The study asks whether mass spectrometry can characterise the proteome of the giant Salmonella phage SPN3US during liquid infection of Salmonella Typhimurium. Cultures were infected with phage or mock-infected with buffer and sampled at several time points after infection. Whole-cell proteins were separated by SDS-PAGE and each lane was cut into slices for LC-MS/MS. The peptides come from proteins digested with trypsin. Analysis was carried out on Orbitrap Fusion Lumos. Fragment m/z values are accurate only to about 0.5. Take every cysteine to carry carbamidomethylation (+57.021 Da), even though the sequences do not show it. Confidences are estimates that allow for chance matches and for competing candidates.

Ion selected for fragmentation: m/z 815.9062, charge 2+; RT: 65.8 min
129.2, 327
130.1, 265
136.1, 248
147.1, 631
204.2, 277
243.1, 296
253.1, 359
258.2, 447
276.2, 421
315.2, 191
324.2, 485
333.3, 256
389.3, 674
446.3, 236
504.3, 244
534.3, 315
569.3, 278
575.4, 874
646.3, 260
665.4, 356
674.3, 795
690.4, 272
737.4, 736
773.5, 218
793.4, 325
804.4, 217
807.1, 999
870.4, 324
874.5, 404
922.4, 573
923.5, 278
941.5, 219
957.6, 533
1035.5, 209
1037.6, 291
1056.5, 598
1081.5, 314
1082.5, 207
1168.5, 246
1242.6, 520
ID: (+42.01)-DRFNVPVADADLEK (prob. 40%) or (+42.01)-DRFNVPVADADIEK (prob. 40%)
These differ only by I and L, which have the same mass.
Neutral mass: 1629.798 Da
Fragment matches for the leading candidate: 807.1 is p-H2O++, 575.4 is y(5), 674.3 is b(5), 737.4 is y(13)++, 389.3 is y(3), 147.1 is y(1), 1056.5 is y(10) or b(9), 957.6 is y(9), 1242.6 is b(11), 258.2 is y(2)-H2O, 276.2 is y(2), 129.2 is y(1)-H2O, 870.4 is b(7), 690.4 is y(6), 646.3 is a(5), 504.3 is y(4), 941.5 is b(8)